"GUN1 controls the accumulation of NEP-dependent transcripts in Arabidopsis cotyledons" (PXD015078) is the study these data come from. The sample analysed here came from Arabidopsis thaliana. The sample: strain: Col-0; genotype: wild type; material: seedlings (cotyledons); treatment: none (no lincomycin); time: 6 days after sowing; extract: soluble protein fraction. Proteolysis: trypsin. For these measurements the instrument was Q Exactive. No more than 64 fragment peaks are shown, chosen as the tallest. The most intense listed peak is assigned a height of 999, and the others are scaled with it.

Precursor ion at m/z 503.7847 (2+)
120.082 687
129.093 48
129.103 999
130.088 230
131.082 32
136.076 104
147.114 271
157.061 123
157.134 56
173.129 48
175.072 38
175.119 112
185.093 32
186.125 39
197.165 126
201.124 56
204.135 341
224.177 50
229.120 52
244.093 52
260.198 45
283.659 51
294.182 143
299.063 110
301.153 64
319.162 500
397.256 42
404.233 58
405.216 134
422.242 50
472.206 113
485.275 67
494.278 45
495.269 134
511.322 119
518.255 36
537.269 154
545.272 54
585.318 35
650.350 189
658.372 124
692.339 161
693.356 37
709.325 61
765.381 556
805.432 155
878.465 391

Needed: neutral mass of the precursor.
From (m/z − 1.00728) × 2 we get 1005.555 Da.

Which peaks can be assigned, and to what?
120.08  imm(F)
129.10  y1-H2O
130.09  y1-NH3
147.11  y1
201.12  int. LD-CO
224.18  b2-H2O
229.12  int. LD
244.09  int. DQ
294.18  y2
404.23  y3-H2O
405.22  y3-NH3
422.24  y3
472.21  int. DIDQ
495.27  precursor-NH3(2+)
537.27  y4
650.35  y5
765.38  y6
878.47  y7

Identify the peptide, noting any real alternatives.
KLDIDQFK
Estimated probability: 0.99

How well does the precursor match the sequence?
A theoretical m/z of 503.7820 puts the error at +5.3 ppm.